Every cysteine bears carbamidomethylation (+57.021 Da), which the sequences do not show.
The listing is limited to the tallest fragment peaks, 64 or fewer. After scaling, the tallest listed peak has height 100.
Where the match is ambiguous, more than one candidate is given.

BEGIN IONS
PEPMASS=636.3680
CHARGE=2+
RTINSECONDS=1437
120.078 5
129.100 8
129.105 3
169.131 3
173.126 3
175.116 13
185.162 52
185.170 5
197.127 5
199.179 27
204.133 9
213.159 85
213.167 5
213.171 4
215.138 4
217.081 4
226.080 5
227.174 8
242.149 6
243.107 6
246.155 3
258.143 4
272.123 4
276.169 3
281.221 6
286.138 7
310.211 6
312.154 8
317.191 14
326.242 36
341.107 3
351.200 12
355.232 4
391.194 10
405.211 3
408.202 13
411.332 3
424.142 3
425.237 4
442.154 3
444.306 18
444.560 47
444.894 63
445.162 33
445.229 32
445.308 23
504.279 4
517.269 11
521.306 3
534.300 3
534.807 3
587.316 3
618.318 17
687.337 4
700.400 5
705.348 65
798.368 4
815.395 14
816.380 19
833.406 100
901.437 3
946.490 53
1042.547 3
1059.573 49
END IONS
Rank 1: LVLIQSTAEAAR - 99%
PTMs: none
Error: -2.4 ppm
Peak assignments: 833.406 -> y8+, 213.159 -> b2+, 705.348 -> y7+, 946.490 -> y9+, 185.162 -> a2+, 1059.573 -> y10+, 326.242 -> b3+, 199.179 -> internal LI-CO, 816.380 -> y8-NH3+, 618.318 -> y6+, 815.395 -> y8-H2O+, 317.191 -> y3+, 175.116 -> y1+, 408.202 -> y8-H2O++, 517.269 -> y5+, 227.174 -> internal LI, 242.149 -> internal IQ, 355.232 -> internal LIQ, 687.337 -> y7-H2O+, 272.123 -> internal AEA, 246.155 -> y2+, 1042.547 -> y10-NH3+

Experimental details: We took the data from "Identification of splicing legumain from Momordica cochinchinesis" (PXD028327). The origin of the sample is Momordica cochinchinensis. Recorded for this sample: material: seed; extract: purified legumain fraction, SDS-PAGE gel band. Protein cleavage by trypsin. MS2 spectra: HCD, acquired on LTQ Orbitrap Elite.